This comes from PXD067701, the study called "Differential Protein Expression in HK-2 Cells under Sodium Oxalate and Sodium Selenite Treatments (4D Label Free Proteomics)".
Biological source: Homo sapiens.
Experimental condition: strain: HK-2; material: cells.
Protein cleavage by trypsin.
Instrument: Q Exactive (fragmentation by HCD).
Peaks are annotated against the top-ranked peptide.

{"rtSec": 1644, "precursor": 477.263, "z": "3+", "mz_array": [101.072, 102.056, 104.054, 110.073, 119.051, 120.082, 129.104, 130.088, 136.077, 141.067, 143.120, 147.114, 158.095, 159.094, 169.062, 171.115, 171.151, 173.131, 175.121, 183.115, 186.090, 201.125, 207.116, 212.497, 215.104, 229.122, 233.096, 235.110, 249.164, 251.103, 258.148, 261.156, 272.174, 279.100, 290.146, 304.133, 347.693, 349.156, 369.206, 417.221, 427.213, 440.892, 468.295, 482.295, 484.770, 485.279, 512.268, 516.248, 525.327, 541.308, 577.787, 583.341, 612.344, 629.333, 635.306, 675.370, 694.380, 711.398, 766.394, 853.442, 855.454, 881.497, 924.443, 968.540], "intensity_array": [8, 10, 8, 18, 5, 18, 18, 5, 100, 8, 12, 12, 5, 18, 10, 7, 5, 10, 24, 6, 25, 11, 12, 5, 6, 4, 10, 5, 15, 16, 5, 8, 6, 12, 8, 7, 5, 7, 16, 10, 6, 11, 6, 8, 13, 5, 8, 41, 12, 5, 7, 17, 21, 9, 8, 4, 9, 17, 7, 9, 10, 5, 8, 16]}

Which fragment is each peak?
101.072 Imm-Q | 110.073 Imm-H | 136.077 Imm-Y | 158.095 a2 | 169.062 b2-NH3 | 175.121 y1 | 186.090 b2 | 258.148 int(ISG) | 347.693 y6-NH3++ | 349.156 b3 | 369.206 y3 | 482.295 y4 | 484.770 y9++ | 541.308 y10++ | 583.341 y5 | 694.380 y6-NH3 | 711.398 y6 | 881.497 y8 | 968.540 y9

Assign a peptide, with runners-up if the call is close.
ANYISGIQTIGHR
Estimated confidence: 99%

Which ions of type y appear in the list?
y1, y3, y4, y5, y6, y8, y9 and y10.

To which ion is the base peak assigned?
m/z 136.077: Imm-Y, the immonium ion of tyrosine.

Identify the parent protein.
Splicing factor 3B subunit 3 (SF3B3, Q15393), residues 987 to 999.